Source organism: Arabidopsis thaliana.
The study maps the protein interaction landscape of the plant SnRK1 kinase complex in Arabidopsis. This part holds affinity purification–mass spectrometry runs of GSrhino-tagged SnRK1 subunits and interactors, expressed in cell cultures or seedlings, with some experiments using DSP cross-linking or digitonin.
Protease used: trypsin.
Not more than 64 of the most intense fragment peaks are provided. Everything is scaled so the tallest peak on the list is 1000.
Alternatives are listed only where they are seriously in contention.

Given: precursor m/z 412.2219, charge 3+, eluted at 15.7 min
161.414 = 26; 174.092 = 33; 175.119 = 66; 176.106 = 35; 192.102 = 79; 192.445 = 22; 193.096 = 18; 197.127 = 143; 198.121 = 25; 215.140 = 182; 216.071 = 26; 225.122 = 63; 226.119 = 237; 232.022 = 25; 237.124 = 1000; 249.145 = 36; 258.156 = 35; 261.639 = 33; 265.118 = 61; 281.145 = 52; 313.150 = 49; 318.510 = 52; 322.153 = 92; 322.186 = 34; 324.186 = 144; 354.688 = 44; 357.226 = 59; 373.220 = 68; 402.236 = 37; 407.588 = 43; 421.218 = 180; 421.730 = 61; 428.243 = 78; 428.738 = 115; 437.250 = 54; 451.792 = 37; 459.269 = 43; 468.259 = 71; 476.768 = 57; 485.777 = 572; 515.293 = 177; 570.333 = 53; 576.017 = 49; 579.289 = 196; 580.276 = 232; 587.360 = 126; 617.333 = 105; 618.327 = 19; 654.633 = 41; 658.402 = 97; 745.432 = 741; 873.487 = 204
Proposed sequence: TYPQSAGNIRK
Confidence: confident
Mods: none | Elemental formula: C53H87N17O17 | Monoisotopic mass: 1233.6466 Da | Error: -2.2 ppm | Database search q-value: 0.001
Annotated peaks: 226.119 [internal PQ]; 237.124 [a2]; 265.118 [b2]; 313.150 [internal PQS]; 324.186 [y9 3+]; 373.220 [y7 2+]; 428.243 [y8-H2O 2+]; 428.738 [y8-NH3 2+]; 437.250 [y8 2+]; 476.768 [y9-H2O 2+]; 485.777 [y9 2+]; 570.333 [y5-NH3]; 587.360 [y5]; 658.402 [y6]; 745.432 [y7]; 873.487 [y8]